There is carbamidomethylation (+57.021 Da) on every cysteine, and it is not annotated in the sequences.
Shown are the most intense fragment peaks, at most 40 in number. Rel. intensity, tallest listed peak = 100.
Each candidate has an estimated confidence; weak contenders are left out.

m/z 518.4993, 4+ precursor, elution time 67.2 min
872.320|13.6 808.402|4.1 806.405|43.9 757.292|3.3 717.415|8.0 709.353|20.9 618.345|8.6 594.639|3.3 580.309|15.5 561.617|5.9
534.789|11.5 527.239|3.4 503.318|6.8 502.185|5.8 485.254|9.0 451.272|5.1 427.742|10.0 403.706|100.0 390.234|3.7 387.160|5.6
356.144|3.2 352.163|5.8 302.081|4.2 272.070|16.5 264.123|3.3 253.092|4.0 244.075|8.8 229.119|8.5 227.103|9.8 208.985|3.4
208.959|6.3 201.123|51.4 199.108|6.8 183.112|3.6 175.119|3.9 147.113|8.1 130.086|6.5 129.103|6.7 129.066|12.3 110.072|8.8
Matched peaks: 147.113 y1, 390.234 y4, 503.318 y5, 618.345 y6, 717.415 y7, 427.742 y8(2+), 485.254 y9(2+), 534.789 y10(2+), 561.617 y15(3+), 594.639 y16(3+), 129.103 y1-H2O, 130.086 y1-NH3, 272.070 b2-H2O, 527.239 b4-H2O, 264.123 b4-H2O(2+), 757.292 b6-H2O, 872.320 b7-H2O, 352.163 VDH internal, 387.160 RDD internal, 110.072 imm. H
Call: ECVRDDDLVDHVDLGSVK
Chance of being right: 99%
Mods: only the fixed ones; Formula: C85H139N25O33S; Theoretical neutral mass: 2069.9688 Da; Mass error: -0.3 ppm; Bond coverage: 10 of 17; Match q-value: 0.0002; Measured neutral mass: 2069.968 Da

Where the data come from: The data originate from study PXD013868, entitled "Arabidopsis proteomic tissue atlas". This sample is of Arabidopsis thaliana origin. Sample conditions: strain: Columbia-0; genotype: wild type. Enzyme used for proteolysis: trypsin. The fragmentation method was HCD, and the measurements were made on Q Exactive HF.